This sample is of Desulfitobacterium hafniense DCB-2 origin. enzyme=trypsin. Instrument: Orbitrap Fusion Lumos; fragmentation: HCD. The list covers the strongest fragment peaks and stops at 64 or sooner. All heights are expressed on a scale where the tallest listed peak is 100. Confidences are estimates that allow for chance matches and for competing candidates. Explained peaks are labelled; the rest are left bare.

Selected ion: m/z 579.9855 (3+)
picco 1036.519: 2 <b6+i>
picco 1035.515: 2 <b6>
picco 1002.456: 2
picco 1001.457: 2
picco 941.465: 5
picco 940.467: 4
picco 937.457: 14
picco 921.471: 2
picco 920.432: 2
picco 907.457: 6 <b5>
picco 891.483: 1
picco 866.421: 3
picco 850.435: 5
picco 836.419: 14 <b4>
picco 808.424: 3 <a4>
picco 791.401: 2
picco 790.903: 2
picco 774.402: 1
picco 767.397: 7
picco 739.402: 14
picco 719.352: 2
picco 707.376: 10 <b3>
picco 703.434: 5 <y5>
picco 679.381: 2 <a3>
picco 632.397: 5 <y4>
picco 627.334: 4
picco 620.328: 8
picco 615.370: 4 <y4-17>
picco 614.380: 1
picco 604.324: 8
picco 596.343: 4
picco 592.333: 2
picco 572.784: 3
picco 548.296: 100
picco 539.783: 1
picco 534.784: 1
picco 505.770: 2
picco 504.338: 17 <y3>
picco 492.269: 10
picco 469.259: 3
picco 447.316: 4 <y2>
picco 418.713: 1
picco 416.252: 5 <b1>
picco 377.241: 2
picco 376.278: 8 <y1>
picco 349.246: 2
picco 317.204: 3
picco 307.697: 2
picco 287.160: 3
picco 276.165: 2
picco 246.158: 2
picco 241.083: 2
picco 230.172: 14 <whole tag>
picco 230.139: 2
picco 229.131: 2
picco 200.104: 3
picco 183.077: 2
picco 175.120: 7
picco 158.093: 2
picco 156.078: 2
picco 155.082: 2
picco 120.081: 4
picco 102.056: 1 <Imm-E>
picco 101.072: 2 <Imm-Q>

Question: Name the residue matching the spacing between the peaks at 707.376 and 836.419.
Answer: The gap equals 129.043 and corresponds to glutamate (E), which has a residue mass of 129.043.

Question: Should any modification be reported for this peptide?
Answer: Yep: a TMT 6/10/11-plex tag on the N-terminus and a TMT 6/10/11-plex tag on K11.

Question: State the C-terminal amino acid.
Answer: K, lysine.

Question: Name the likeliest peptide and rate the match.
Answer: (+229.16)-WYQEAQAQGAK(+229.16), 99%